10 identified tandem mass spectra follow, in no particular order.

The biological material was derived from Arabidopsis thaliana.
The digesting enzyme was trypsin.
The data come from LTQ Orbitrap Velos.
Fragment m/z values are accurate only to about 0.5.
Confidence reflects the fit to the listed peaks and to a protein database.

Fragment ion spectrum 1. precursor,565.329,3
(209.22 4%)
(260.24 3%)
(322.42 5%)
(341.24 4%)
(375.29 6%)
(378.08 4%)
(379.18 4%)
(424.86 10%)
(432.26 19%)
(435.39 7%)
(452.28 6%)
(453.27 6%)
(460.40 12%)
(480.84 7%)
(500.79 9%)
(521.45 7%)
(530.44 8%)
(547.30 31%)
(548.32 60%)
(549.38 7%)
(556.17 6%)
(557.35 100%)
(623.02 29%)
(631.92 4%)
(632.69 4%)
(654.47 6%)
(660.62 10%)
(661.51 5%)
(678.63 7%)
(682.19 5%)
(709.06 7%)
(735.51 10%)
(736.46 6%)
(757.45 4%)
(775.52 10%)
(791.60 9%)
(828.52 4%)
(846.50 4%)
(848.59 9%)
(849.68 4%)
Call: APLSGPLVIAETLGDLK, 90%
Fragment matches: 623.02: b13-H2O++ | 432.26: y4 | 460.40: b10++ | 660.62: b14++ | 735.51: b8 | 424.86: b9++ | 775.52: y7 | 848.59: b9 | 375.29: y3 | 736.46: b8 isotope | 828.52: y8-H2O | 846.50: y8 | 757.45: y7-H2O | 631.92: b13++ | 341.24: a4 | 849.68: b9 isotope | 260.24: y2

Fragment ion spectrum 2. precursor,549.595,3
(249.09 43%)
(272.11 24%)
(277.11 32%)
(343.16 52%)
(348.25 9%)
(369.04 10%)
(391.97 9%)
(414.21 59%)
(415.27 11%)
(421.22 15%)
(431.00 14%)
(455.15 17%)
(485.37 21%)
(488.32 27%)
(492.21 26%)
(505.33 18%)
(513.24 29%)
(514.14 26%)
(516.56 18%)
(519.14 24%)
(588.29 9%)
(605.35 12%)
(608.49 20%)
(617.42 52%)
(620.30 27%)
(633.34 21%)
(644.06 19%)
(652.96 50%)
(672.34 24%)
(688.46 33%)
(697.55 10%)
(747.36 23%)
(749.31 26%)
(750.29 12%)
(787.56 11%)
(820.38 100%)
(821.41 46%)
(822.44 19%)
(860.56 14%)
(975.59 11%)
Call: KEM[+15.9949]DINLDEEAAPR, 99%
Fragment matches: 414.21: y4 | 343.16: y3 | 617.42: b10++ | 652.96: b11++ | 688.46: b12++ | 488.32: b8++ | 492.21: a4 | 672.34: y6 | 272.11: y2 or y5++ | 747.36: b6 | 633.34: b5 | 608.49: b10-H2O++ | 860.56: b7 | 431.00: b7++ | 415.27: y4 isotope

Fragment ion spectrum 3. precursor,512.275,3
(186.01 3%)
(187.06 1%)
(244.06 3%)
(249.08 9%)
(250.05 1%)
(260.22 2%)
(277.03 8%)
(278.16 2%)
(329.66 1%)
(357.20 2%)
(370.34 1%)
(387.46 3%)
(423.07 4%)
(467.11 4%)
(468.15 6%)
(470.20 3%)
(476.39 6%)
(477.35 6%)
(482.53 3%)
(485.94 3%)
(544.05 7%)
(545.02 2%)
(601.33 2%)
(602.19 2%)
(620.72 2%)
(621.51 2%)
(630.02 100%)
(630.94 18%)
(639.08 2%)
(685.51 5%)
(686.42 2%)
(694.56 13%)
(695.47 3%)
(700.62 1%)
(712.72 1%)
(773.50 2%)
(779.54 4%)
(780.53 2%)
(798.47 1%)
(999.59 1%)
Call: YIREEENDLLIK, 99%
Fragment matches: 630.02: y10++ | 694.56: b11++ | 249.08: a2 | 277.03: b2 | 260.22: y2 | 601.33: y5

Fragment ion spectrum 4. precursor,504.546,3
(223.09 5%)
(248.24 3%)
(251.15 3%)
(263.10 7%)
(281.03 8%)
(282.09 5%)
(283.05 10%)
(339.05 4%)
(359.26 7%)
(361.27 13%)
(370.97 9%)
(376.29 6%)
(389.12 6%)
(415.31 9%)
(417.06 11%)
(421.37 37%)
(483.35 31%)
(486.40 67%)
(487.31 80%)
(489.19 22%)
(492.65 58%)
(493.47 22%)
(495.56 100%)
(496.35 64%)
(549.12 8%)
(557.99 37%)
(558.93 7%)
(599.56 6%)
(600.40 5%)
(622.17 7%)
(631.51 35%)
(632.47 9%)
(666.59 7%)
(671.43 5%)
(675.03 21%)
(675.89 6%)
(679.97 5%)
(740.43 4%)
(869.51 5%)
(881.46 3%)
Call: YSM[+15.9949]GSETPM[+15.9949]HPSR, 99%
Fragment matches: 421.37: y7++ | 557.99: y10++ | 631.51: y11++ | 675.03: y12++ | 415.31: y11-H2O+++ | 370.97: y6++ | 549.12: y10-H2O++ or y10-NH3++ | 359.26: y3 | 869.51: b8 | 671.43: b6 | 223.09: a2 | 740.43: y6 | 251.15: b2

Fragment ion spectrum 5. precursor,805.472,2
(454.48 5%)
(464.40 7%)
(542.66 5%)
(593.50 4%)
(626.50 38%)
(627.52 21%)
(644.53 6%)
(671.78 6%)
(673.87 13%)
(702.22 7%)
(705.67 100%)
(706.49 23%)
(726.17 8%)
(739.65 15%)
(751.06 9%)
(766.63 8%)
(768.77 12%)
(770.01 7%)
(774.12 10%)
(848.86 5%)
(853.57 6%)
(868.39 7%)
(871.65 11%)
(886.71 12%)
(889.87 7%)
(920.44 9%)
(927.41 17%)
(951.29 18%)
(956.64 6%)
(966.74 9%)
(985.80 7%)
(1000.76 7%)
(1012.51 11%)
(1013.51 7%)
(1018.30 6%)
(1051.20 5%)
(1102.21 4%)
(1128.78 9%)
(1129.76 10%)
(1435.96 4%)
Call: SLPAIELM[+15.9949]LPLLQR, 90%
Fragment matches: 705.67: y12++ | 626.50: y5 | 627.52: y5 isotope | 739.65: y6 | 886.71: y7 | 871.65: b8 | 1128.78: y9 | 966.74: b9-H2O | 464.40: b5-H2O | 853.57: b8-H2O | 956.64: a9 | 454.48: a5 | 593.50: b6-H2O | 1435.96: b13

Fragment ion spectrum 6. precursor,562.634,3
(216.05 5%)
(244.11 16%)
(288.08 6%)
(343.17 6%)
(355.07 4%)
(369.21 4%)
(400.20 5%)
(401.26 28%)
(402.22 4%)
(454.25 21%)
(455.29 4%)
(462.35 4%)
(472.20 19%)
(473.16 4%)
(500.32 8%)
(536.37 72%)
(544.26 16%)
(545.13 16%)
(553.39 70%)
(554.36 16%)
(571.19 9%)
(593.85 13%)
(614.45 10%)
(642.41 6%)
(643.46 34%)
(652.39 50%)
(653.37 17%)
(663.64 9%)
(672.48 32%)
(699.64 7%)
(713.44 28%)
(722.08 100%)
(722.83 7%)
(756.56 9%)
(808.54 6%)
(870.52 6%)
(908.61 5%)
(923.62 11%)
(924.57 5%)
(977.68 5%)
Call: GWVEKVDEENVLIR, 99%
Fragment matches: 722.08: y12++ | 643.46: b11++ | 672.48: y11++ | 401.26: y3 | 454.25: b4-H2O | 472.20: b4 or b8++ | 544.26: y9++ | 244.11: b2 | 593.85: b10++ | 614.45: y5 | 756.56: b13++ | 500.32: y4 | 288.08: y2 | 343.17: b3 | 216.05: a2 | 455.29: b4-H2O isotope | 402.22: y3 isotope

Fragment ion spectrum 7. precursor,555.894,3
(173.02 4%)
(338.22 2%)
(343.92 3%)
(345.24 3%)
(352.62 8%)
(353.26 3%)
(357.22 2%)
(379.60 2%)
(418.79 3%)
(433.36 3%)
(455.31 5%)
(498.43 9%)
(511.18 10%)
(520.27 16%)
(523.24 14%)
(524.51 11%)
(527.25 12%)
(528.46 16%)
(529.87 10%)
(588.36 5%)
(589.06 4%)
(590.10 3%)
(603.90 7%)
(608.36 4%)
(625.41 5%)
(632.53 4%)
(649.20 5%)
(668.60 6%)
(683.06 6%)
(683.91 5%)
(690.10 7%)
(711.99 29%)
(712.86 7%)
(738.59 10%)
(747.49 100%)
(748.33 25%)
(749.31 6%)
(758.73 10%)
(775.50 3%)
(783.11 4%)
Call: TAASEAHDSM[+15.9949]ESEER, 98%
Fragment matches: 747.49: y13++ | 711.99: y12++ | 520.27: y4 | 738.59: y13-H2O++ | 603.90: y10++ | 649.20: y5 | 173.02: b2

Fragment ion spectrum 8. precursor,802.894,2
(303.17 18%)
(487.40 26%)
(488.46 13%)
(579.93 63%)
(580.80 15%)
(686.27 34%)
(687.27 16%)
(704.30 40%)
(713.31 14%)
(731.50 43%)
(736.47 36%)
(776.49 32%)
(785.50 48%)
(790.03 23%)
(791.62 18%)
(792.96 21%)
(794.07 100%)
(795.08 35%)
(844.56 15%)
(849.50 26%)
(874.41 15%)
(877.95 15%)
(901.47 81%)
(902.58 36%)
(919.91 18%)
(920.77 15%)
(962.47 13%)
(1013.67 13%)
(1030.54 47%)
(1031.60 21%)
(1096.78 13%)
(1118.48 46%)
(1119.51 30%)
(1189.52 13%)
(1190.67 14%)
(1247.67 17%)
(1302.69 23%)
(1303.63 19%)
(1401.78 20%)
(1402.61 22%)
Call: [-17.0265]-QYGDKEGIEDAIVGK, 99%
Fragment matches: 794.07: precursor-H2O++ | 901.47: y9 | 579.93: y11++ | 1030.54: y10 | 1118.48: b10 | 731.50: y7 | 704.30: b6 | 902.58: y9 isotope | 686.27: b6-H2O | 1119.51: b10 isotope | 487.40: y5 | 1302.69: b12 | 1402.61: b13 isotope | 1031.60: y10 isotope | 1401.78: b13 | 1303.63: b12 isotope | 303.17: y3 | 844.56: y8 | 874.41: b8 | 1013.67: y10-NH3 | 1189.52: b11

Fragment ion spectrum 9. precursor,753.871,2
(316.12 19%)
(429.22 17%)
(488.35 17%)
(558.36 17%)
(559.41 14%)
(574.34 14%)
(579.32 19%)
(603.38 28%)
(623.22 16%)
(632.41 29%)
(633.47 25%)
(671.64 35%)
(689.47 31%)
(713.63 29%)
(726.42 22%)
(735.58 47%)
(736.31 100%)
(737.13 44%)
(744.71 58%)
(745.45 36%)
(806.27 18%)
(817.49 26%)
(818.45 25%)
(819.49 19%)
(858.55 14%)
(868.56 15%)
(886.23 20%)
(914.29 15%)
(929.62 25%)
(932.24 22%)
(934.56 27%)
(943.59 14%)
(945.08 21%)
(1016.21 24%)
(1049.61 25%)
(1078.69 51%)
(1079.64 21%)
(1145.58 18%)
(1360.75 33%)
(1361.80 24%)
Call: [+42.0106]-SDALNM[+15.9949]TLDEIVK, 99%
Fragment matches: 744.71: precursor-H2O++ | 1078.69: y9 | 1360.75: b12 | 689.47: y12++ | 603.38: y5 | 817.49: y7 | 1361.80: b12 isotope | 1079.64: y9 isotope | 316.12: b3 | 429.22: b4 | 488.35: y4

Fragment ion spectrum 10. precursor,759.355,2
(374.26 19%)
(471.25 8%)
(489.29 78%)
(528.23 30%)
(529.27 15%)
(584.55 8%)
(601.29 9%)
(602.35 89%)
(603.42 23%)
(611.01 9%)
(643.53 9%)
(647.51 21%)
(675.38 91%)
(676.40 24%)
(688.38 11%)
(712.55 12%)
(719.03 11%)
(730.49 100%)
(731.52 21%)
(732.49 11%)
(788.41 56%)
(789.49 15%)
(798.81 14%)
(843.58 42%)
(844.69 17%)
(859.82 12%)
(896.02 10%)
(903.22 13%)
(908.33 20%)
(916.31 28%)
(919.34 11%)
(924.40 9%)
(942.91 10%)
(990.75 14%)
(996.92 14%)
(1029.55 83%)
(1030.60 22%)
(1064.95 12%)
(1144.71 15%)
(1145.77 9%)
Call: [-17.0265]-QWDDFLQLDAQR, 99%
Fragment matches: 730.49: y6 | 675.38: b5 | 602.35: y5 | 1029.55: b8 | 489.29: y4 | 788.41: b6 | 843.58: y7 | 528.23: b4 | 676.40: b5 isotope | 603.42: y5 isotope | 1030.60: b8 isotope | 731.52: y6 isotope | 374.26: y3 | 844.69: y7 isotope | 1144.71: b9 | 789.49: b6 isotope | 990.75: y8 | 611.01: y10++ | 1145.77: b9 isotope | 584.55: y5-H2O